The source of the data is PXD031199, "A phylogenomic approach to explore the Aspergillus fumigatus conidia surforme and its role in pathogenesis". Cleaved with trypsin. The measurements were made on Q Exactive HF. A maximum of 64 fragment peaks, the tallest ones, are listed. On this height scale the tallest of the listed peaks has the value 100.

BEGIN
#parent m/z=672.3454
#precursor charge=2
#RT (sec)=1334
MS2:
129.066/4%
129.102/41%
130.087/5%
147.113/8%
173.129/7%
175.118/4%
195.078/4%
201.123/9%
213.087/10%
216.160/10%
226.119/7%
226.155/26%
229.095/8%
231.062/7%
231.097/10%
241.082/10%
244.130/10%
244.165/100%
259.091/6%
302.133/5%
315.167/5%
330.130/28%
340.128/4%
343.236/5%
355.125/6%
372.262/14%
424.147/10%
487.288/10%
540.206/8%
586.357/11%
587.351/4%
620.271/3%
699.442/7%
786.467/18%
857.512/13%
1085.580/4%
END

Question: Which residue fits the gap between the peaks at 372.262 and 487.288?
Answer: They sit 115.026 apart, and that matches aspartate (D) (residue mass 115.027).

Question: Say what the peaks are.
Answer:
y1 +K	147.11
y2 +P	244.17
y3 +K	372.26
y4 +D	487.29
y5 +V	586.36
y6 +I	699.44
y7 +S	786.47
y8 +A	857.51
b2 +EE	259.09
y1-H2O	129.10
y1-NH3	130.09
y2-H2O	226.16
b2-H2O	241.08
b3-H2O	355.13
b5-H2O	540.21
a2	231.10
int(SI-CO)	173.13
int(SI)	201.12
int(NN)	229.10
int(DK)	244.13

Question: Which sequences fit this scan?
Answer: EENNASIVDKPK
Posterior probability: 99%
Also possible: none in contention